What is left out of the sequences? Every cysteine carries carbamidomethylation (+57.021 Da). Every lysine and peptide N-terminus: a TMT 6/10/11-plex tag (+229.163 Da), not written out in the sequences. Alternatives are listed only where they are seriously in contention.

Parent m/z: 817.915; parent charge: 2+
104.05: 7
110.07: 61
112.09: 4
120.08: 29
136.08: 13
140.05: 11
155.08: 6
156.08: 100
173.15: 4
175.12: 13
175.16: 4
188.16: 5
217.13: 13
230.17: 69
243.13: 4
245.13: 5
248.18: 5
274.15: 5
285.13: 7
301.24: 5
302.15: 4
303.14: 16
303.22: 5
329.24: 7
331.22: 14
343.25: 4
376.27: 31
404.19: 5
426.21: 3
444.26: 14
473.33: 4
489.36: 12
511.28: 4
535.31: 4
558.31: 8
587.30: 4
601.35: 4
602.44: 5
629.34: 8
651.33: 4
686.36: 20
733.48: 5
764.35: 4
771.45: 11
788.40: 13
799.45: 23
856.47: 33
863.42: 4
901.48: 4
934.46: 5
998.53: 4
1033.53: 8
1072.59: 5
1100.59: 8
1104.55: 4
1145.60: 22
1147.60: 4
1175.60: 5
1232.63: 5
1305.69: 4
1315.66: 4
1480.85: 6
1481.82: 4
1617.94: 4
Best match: VDNAGLGPFMTFH
Reliability: high, 99%
Next best: -
PTMs: only the fixed ones | Elemental formula: C72[13C]4H112N17[15N]O20S | Calculated mass: 1633.8126 Da | Intensity explained: 64% | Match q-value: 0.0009 | Protein: Dystroglycan 1 (NEMVEDRAFT_v1g244701, A7SEJ5) | Measured neutral mass: 1633.815 Da | Specificity: one end was not made by the enzyme | Residues whose order the peaks leave open: P8-F9
Ion assignments: 156.08 y_1; 303.14 y_2; 404.19 y_3; 329.24 b_1; 444.26 b_2; 558.31 b_3; 629.34 b_4; 686.36 b_5; 799.45 b_6; 856.47 b_7; 1100.59 b_9; 285.13 y_2-H2O; 1315.66 b_11-NH3; 301.24 a_1; 601.35 a_4; 771.45 a_6; 1072.59 a_9; 155.08 int. GP; 217.13 int. PF-CO; 245.13 int. PF; 302.15 int. GPF; 104.05 immonium M; 110.07 immonium H; 120.08 immonium F; 230.17 intact tag

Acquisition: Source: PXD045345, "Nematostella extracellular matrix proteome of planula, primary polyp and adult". The sample was obtained from Nematostella vectensis. Conditions of this sample: material: decellularized mesoglea (extracellular matrix). The digesting enzyme was trypsin. The mass spectrometer used for acquisition was Q Exactive.